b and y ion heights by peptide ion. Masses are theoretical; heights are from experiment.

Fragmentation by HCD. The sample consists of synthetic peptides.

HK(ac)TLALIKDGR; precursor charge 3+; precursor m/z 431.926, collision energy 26
175.119	30	y1
232.140	509	y2
238.135	160	y4++
261.655	50	b4++
294.677	220	y5++
297.174	130	b5++
308.172	210	b2
347.167	470	y3
351.219	120	y6++
353.716	30	b6++
386.737	80	y7++
409.219	80	b3
443.279	40	y8++
475.262	999	y4
493.803	230	y9++
522.303	200	b4
531.819	170	b9++
578.856	260	y10++
588.346	549	y5
593.341	769	b5
701.430	160	y6
706.425	729	b6
772.468	100	y7
819.509	120	b7
885.552	40	y8

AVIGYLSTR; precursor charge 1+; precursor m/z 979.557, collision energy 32
171.113	240	b2
175.119	999	y1
276.167	170	y2
284.197	110	b3
341.218	769	b4
363.199	120	y3
476.283	769	y4
504.282	579	b5
617.366	210	b6
696.367	140	y6
809.452	130	y7

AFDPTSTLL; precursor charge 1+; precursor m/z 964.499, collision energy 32
219.113	340	b2
245.186	250	y2
334.140	999	b3
431.193	240	b4
532.240	350	b5
619.272	150	b6
631.366	649	y6
720.320	539	b7
833.404	160	b8

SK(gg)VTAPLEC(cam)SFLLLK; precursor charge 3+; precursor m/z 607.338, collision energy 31
147.113	210	y1
187.144	60	y3++
260.197	120	y2
330.177	90	b2
349.695	250	b6++
373.281	140	y3
429.246	90	b3
440.752	70	y7++
486.365	100	y4
530.293	80	b4
601.330	999	b5
610.341	240	y10++
633.433	70	y5
698.383	80	b6
720.465	320	y6
811.467	190	b7
880.496	549	y7
940.510	70	b8
1009.539	450	y8
1122.623	90	y9

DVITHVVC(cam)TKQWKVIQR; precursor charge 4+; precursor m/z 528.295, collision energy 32
175.119	90	y1
215.103	410	b2
258.169	10	y4++
303.178	70	y2
322.216	20	y5++
328.187	30	b3
415.256	20	y6++
416.262	200	y3
429.234	10	b4
479.285	40	y7++
482.606	20	y11+++
515.330	260	y4
515.629	30	y12+++
543.333	50	y8++
561.315	849	y13+++
566.293	40	b5
593.856	80	y9++
594.998	739	y14+++
632.693	999	y15+++
643.425	130	y5
665.362	60	b6
665.716	20	y16+++
673.872	260	y10++
723.406	500	y11++
734.374	10	b12++
764.430	50	b7
772.940	450	y12++
798.422	10	b13++
829.504	120	y6
841.470	140	y13++
891.993	30	y14++
957.563	70	y7
1085.658	10	y8

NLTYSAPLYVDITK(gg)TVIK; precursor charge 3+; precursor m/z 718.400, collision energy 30
147.113	170	y1
228.134	589	b2
260.197	130	y2
329.182	160	b3
359.265	40	y3
402.253	30	y6++
458.795	30	y7++
460.313	130	y4
647.374	80	y10++
702.451	160	y5
752.443	999	y12++
787.961	180	y13++
803.499	470	y6
831.477	80	y14++
860.451	70	b8
913.009	60	y15++
916.583	230	y7
963.533	150	y16++
1031.609	709	y8
1130.678	500	y9
1293.741	250	y10
1406.825	80	y11
1503.878	280	y12

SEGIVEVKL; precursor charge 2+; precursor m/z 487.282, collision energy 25
132.102	170	y1
217.082	629	b2
260.197	260	y2
274.103	280	b3
359.265	110	y3
387.187	160	b4
421.735	40	b8++
486.256	50	b5
488.308	120	y4
587.376	579	y5
615.298	40	b6
700.460	80	y6
757.482	999	y7
842.462	90	b8

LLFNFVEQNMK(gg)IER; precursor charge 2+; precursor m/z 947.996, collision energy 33
175.119	200	y1
227.175	270	b2
304.162	120	y2
374.244	60	b3
417.246	150	y3
659.383	110	y4
790.424	110	y5
904.467	240	y6
1032.526	420	y7
1161.568	999	y8
1260.636	649	y9
1407.705	270	y10
1521.748	280	y11
1668.816	110	y12

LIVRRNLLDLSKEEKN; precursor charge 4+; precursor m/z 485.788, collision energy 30
133.061	532	y1
227.175	26	b2
261.156	39	y2
319.727	13	b5++
324.172	39	y5++
367.688	39	y6++
390.198	52	y3
424.230	143	y7++
489.832	13	b8++
517.651	65	b13+++
519.241	117	y4
547.346	999	b9++
560.665	65	b14+++
594.827	13	y10++
603.363	324	b15+++
603.888	169	b10++
647.404	272	b11++
711.451	78	b12++
734.368	39	y6
752.489	65	b6
775.972	26	b13++
840.494	78	b14++

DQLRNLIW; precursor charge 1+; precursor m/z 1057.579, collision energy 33
205.097	30	y1
244.093	270	b2
318.181	30	y2
357.177	110	b3
513.278	260	b4
627.321	120	b5
701.409	50	y5
740.405	140	b6
814.493	50	y6
853.489	240	b7
942.552	999	y7

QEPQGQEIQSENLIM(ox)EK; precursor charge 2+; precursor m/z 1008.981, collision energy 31
147.113	20	y1
258.108	70	b2
276.155	40	y2
355.161	20	b3
423.191	180	y3
536.275	80	y4
540.241	100	b5
649.359	30	y5
668.300	20	b6
763.402	50	y6
797.342	10	b7
880.430	999	y15++
892.444	60	y7
910.427	20	b8
944.951	10	y16++
979.477	140	y8
1038.485	10	b9
1107.535	150	y9
1220.619	110	y10
1349.662	80	y11
1477.720	20	y12
1534.742	90	y13
1759.853	30	y15